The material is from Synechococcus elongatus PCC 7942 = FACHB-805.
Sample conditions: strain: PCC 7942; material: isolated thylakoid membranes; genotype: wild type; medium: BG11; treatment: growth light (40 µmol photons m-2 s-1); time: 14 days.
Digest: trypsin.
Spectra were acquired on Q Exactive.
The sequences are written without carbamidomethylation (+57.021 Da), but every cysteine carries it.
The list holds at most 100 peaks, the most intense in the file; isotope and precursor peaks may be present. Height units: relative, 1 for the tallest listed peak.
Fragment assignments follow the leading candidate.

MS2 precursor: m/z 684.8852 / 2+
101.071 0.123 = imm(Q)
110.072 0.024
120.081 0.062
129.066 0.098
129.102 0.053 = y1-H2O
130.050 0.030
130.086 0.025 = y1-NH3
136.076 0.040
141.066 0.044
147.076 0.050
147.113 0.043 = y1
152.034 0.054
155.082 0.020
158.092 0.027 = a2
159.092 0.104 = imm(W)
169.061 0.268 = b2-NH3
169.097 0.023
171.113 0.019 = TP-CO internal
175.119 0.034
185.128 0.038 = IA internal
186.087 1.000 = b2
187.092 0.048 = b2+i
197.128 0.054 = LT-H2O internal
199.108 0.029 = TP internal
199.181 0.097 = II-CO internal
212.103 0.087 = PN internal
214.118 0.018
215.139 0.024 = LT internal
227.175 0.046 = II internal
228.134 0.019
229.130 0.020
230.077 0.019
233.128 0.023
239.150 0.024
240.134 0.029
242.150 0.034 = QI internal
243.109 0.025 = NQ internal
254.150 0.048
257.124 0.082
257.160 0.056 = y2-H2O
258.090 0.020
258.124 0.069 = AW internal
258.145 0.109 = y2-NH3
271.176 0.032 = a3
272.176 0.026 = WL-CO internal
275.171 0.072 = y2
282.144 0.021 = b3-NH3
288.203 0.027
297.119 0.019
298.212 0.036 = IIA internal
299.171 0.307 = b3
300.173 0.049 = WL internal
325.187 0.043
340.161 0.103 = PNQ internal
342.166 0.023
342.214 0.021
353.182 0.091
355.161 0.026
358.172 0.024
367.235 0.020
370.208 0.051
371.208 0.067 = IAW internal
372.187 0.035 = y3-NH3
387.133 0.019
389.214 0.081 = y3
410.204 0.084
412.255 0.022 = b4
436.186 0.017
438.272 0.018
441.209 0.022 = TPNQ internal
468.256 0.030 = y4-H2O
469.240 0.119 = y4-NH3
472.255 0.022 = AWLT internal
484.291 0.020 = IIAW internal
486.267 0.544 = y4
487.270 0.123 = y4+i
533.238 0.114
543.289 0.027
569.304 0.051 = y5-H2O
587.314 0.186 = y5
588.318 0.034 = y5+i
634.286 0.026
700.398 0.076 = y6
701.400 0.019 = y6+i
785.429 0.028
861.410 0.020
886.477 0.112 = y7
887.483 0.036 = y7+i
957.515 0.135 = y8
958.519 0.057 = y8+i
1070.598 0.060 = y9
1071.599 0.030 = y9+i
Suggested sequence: GQIIAWLTPNQK
Confidence: 99%
Modified residues: none | Elemental formula: C63H101N17O17 | Theoretical neutral mass: 1367.7561 Da | Error: -0.2 ppm | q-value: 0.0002 | Stretches of unproven order: G1-Q2